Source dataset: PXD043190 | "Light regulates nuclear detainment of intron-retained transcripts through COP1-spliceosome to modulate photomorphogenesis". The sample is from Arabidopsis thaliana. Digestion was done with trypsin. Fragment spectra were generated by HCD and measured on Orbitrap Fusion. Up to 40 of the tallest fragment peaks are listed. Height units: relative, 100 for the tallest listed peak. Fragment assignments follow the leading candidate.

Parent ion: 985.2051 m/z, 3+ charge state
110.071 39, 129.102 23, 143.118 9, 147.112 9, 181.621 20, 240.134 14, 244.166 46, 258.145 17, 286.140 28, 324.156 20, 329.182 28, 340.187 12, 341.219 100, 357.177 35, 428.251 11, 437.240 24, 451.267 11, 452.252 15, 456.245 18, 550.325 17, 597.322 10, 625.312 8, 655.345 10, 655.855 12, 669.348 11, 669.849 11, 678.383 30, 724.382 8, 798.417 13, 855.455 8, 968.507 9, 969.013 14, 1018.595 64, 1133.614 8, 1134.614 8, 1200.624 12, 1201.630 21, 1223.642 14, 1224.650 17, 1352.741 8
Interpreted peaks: y1 +K (147.112); y2 +P (244.166); y3 +P (341.219); y9 (1018.595); y10 +D (1133.614); b3 +N(deam)GI (286.140); b4 +A (357.177); b5 +V (456.245); b11 (1200.624); b12^2+ +H (669.348); b18^2+ (968.507); y1-H2O (129.102); y4-H2O (451.267); y4-NH3 (452.252); a3 (258.145); a4 (329.182); a5 (428.251); internal-PPE (324.156); internal-PEL (340.187); internal-PPEL (437.240); internal-PPELI (550.325); internal-PIYNH (625.312); internal-PPELIQ (678.383); internal-PIYNHV (724.382); imm H (110.071); b12^2+ iso1 (669.849); b18^2+ iso1 (969.013); y10 iso1 (1134.614)
Hits:
- N(deam)GIAVEKPIYNHVTGLLDPPELIQPPK	0.90
Monoisotopic mass: 2952.5961 Da
Matched intensity: 80%
Bond coverage: 10 of 26
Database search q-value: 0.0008
Protein's organism: Arabidopsis thaliana
Observed mass: 2952.593 Da
Order taken from the database: N1-I3, E6-N11, V13-L17, P19-Q24